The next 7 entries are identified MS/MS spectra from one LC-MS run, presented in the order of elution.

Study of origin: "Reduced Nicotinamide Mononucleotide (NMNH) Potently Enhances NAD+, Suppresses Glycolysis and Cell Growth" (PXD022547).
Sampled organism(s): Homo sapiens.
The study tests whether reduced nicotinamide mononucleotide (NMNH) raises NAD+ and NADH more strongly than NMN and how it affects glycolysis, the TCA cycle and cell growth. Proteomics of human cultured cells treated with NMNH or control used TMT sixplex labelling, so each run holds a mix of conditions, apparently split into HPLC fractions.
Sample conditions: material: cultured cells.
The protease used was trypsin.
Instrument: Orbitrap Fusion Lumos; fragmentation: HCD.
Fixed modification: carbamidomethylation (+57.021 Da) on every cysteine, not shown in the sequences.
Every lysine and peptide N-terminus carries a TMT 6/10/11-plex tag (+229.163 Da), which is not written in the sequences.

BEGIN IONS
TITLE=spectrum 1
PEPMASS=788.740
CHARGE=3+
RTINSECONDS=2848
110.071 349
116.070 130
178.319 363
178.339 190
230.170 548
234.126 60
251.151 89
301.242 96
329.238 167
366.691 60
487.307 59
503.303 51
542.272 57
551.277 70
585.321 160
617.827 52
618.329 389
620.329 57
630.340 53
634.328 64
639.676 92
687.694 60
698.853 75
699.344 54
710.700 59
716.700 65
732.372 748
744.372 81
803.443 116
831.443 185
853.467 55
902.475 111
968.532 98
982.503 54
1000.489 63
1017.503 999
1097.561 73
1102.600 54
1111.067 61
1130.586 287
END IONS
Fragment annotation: 116.070: y1 +P; 968.532: y7; 1097.561: y8 +E; 329.238: b1 +V; 503.303: b3 +SS; 618.329: b4 +D; 732.372: b5 +N; 831.443: b6 +V; 902.475: b7 +A; 1017.503: b8 +D; 1130.586: b9 +L; 634.328: b10^2 +H; 698.853: b11^2 +E; 1000.489: b8-17; 301.242: a1; 803.443: a6; 1102.600: a9; 251.151: internal LH; 487.307: internal EK; 110.071: Imm-H; 230.170: whole tag
Suggested sequence: VSSDNVADLHEKYSGSTP
Confidence in the match: 0.99
Modified residues: only the fixed ones | Intensity explained: 74% | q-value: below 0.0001

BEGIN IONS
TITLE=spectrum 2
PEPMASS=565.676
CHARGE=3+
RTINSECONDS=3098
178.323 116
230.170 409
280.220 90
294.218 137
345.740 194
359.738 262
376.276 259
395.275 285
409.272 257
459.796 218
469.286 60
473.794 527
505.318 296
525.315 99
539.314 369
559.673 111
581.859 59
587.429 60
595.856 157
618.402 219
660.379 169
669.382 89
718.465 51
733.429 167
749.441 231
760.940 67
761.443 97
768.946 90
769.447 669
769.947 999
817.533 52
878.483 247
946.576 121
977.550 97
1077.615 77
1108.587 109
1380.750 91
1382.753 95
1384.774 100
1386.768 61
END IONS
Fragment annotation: 376.276: y1 +K; 505.318: y2 +E; 618.402: y3 +L; 749.441: y4 +M; 878.483: y5 +E; 977.550: y6 +V; 1108.587: y7 +M; 587.429: b1 +K; 294.218: b1^2; 718.465: b2 +M; 359.738: b2^2; 817.533: b3 +V; 409.272: b3^2; 946.576: b4 +E; 473.794: b4^2; 1077.615: b5 +M; 539.314: b5^2; 595.856: b6^2 +L; 660.379: b7^2 +E; 559.673: parent-18^3; 230.170: whole tag
Suggested sequence: KMVEMLEK
Confidence in the match: 0.99
Modified residues: only the fixed ones | Intensity explained: 54% | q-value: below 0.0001

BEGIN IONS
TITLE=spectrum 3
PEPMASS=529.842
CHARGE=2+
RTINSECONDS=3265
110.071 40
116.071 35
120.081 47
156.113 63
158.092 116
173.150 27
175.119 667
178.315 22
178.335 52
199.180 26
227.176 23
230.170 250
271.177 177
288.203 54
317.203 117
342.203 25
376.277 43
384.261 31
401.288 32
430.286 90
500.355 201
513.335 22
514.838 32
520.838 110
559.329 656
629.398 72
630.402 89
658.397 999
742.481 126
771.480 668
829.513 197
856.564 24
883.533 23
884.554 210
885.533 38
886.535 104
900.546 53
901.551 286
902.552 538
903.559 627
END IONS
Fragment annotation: 175.119: y1 +R; 288.203: y2 +L; 401.288: y3 +I; 500.355: y4 +V; 629.398: y5 +E; 742.481: y6 +L; 317.203: b1 +S; 430.286: b2 +L; 559.329: b3 +E; 658.397: b4 +V; 771.480: b5 +I; 158.092: y1-17; 271.177: y2-17; 384.261: y3-17; 630.402: a4; 520.838: parent-18^2; 199.180: internal IL-28; 227.176: internal IL; 342.203: internal LEV; 230.170: whole tag
Suggested sequence: SLEVILR
Confidence in the match: 0.99
Modified residues: only the fixed ones | Intensity explained: 65% | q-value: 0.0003

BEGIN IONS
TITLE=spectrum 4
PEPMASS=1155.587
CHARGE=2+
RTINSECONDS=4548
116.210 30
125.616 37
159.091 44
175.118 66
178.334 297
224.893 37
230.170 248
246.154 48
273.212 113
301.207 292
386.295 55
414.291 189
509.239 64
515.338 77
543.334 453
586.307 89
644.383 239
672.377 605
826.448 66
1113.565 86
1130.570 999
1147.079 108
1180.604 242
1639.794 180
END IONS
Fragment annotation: 175.118: y1 +R; 246.154: y2 +A; 586.307: y5 +GPW; 1130.570: y10; 301.207: b1 +A; 414.291: b2 +L; 543.334: b3 +E; 672.377: b4 +E; 826.448: b6 +PG; 1180.604: b10; 273.212: a1; 386.295: a2; 515.338: a3; 644.383: a4; 1147.079: parent-17^2; 159.091: Imm-W; 230.170: whole tag
Suggested sequence: ALEEPGPAADPTAFQGPWAR
Confidence in the match: 0.90
Modified residues: only the fixed ones | Intensity explained: 84% | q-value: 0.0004

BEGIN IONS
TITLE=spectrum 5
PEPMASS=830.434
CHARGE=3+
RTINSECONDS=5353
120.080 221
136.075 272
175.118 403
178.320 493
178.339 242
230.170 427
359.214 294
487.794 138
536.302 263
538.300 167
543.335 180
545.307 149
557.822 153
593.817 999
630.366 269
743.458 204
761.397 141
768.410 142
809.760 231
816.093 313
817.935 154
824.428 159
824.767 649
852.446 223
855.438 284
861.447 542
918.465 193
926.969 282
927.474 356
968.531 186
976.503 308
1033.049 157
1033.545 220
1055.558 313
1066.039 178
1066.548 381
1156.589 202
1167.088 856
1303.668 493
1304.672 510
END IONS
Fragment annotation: 175.118: y1 +R; 538.300: y4 +LYS; 768.410: y6 +MV; 855.438: y7 +S; 968.531: y8 +L; 1055.558: y9 +S; 1156.589: y10 +T; 1303.668: y11 +F; 536.302: b8^2; 593.817: b9^2 +D; 761.397: b12^2 +FTS; 817.935: b13^2 +L; 861.447: b14^2 +S; 926.969: b15^2 +M; 976.503: b16^2 +V; 1033.049: b17^2 +L; 852.446: b14-18^2; 918.465: b15-17^2; 824.428: parent-18^3; 824.767: parent-17^3; 120.080: Imm-F; 136.075: Imm-Y; 230.170: whole tag; 927.474: b15^2 13C; 1033.545: b17^2 13C; 1304.672: y11 13C
Suggested sequence: DLASLGREDFTSLSMVLYSR
Confidence in the match: 0.98
Modified residues: only the fixed ones | Intensity explained: 67% | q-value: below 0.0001

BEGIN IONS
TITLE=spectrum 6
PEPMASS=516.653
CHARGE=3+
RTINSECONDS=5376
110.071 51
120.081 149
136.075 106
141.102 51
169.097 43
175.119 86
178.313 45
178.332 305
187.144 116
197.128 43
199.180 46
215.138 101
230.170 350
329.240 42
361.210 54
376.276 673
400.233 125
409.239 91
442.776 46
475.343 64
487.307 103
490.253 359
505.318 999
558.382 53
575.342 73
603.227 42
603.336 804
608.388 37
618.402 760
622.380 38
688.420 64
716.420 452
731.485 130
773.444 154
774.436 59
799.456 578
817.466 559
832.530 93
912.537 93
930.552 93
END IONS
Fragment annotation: 376.276: y1 +K; 505.318: y2 +E; 618.402: y3 +L; 731.485: y4 +I; 832.530: y5 +T; 361.210: b1 +M; 490.253: b2 +E; 603.336: b3 +L; 716.420: b4 +I; 817.466: b5 +T; 930.552: b6 +I; 487.307: y2-18; 799.456: b5-18; 912.537: b6-18; 575.342: a3; 187.144: internal IT-28; 197.128: internal IT-18; 215.138: internal IT; 230.170: whole tag
Suggested sequence: MELITILEK
Confidence in the match: 0.99
Modified residues: only the fixed ones | Intensity explained: 79% | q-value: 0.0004

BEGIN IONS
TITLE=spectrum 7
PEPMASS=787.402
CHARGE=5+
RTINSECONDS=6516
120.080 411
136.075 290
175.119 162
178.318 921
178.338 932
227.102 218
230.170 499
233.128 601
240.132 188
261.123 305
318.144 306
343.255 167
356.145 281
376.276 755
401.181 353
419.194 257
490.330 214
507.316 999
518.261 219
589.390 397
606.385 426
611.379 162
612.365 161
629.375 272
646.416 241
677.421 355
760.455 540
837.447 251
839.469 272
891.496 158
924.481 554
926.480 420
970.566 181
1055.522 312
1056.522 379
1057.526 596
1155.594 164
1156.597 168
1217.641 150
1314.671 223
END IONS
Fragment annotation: 376.276: y1 +K; 507.316: y2 +M; 606.385: y3 +V; 677.421: y4 +A; 837.447: y5 +C; 924.481: y6 +S; 1055.522: y7 +M; 343.255: b1 +I; 490.330: b2 +F; 589.390: b3 +V; 646.416: b4 +G; 760.455: b5 +N; 1217.641: b10; 227.102: internal PE; 233.128: internal PY-28; 261.123: internal PY; 318.144: internal PYG; 356.145: internal PEE; 419.194: internal PYGT; 518.261: internal PYGTV; 120.080: Imm-F; 136.075: Imm-Y; 230.170: whole tag; 1056.522: y7 13C
Suggested sequence: IFVGNVDGADTTPEELAALFAPYGTVMSCAVMK
Confidence in the match: 0.90
Modified residues: only the fixed ones | Intensity explained: 63% | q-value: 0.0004